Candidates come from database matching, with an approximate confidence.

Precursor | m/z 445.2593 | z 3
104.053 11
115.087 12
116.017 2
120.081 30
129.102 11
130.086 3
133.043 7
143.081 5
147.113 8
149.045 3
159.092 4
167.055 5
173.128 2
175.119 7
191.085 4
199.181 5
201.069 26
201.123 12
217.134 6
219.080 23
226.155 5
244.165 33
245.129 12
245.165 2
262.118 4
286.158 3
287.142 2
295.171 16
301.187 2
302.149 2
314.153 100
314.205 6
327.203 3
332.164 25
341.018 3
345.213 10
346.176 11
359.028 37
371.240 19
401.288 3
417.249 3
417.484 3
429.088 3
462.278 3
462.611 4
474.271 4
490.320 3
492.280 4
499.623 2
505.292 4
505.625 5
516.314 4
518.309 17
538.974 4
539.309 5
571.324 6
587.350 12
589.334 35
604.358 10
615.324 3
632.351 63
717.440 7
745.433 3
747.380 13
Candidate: RTLFNIPFTPK
Estimated probability: 0.99
Competing matches: none in contention
Mods: none
Elemental formula: C64H100N16O15
Theoretical neutral mass: 1332.7554 Da
Backbone bonds with an ion: 8 of 10
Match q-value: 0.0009
Protein: Vitellogenin (NEMVEDRAFT_v1g205229, A7S177)
Location: 476-486
Organism: Nematostella vectensis
Residues the ladder does not order: R1-L3
Annotation: y(1) 147.113 | y(2) 244.165 | y(3) 345.213 | y(4) 492.280 | y(5) 589.334 | y(5)++ 295.171 | b(3) 371.240 | b(4) 518.309 | b(5) 632.351 | b(6) 745.433 | y(1)-H2O 129.102 | y(1)-NH3 130.086 | y(2)-H2O 226.155 | y(3)-H2O 327.203 | y(4)-H2O 474.271 | y(5)-H2O 571.324 | b(5)-NH3 615.324 | a(5) 604.358 | a(6) 717.440 | PFT internal 346.176 | Imm-F 120.081

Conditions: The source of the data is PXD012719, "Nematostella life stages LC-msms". Sample species: Nematostella vectensis. Digested with trypsin. Instrument = Q Exactive; fragmentation = HCD.